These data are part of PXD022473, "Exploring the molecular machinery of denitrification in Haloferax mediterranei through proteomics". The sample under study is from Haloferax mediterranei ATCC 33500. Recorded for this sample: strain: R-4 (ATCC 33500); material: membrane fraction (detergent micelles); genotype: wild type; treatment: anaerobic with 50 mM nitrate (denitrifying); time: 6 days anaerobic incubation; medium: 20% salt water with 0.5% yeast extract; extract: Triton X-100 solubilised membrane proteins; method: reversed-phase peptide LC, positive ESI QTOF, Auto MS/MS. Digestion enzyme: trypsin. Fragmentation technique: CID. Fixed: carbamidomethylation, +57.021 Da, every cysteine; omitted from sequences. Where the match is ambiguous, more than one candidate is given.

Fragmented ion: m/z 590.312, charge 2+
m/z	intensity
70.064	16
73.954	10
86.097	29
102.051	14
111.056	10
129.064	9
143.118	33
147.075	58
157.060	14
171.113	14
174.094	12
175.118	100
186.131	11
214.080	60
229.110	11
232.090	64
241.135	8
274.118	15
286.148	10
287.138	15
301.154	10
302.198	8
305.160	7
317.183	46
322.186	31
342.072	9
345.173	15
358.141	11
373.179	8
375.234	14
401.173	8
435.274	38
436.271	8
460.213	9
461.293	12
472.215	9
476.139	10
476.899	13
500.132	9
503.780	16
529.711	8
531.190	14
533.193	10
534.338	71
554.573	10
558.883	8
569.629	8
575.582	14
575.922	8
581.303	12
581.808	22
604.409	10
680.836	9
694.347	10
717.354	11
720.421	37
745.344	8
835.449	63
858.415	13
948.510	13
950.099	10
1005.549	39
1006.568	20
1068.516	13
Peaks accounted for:
y1 +R: 175.118
y2 +F: 322.186
y3 +I: 435.274
y4 +V: 534.338
y5 +W: 720.421
y6 +D: 835.449
y8 +GL: 1005.549
b3 +SSG: 232.090
b4 +L: 345.173
b5 +D: 460.213
b7 +WV: 745.344
y2-NH3: 305.160
b2-H2O: 157.060
b3-H2O: 214.080
a2: 147.075
a4: 317.183
a7: 717.354
p-H2O^2: 581.303
p-NH3^2: 581.808
int(GL-CO): 143.118
int(GL): 171.113
int(GLDW): 472.215
imm(L/I): 86.097
Best candidate: SSGLDWVIFR
Est. probability: 0.99
Calculated mass: 1178.6084 Da
Matched intensity: 64%
Backbone bonds with an ion: 8 of 9
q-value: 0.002
From protein: Complex I NDUFA9 subunit family protein (HFX_2262, I3R6U0)
Precursor neutral mass: 1178.609 Da
Residues whose order the peaks leave open: none